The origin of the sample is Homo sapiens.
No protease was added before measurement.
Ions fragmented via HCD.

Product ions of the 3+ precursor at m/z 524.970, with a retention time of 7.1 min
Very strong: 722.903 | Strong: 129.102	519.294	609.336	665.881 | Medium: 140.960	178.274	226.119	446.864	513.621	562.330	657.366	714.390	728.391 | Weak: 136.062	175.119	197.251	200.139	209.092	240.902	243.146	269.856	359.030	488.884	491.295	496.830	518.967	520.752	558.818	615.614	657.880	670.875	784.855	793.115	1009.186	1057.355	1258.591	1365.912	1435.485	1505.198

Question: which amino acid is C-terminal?
R (arginine).

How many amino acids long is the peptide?
It contains 14 residues.

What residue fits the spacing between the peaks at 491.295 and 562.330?
A residue mass of 71.037, that of alanine (A), matches the observed gap of 71.035.

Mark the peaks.
175.119: y1 +R, 491.295: y4 +KTS, 562.330: y5 +A, 558.818: y10++, 609.336: y11++ +T, 665.881: y12++ +I, 722.903: y13++ +N, 243.146: b2 +KN, 657.366: y12-NH3++, 714.390: y13-NH3++, 226.119: b2-NH3, 518.967: precursor-H2O+++, 519.294: precursor-NH3+++, 200.139: int AK

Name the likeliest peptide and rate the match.
KNITQRGNVAKTSR [0.99]

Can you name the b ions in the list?
b2.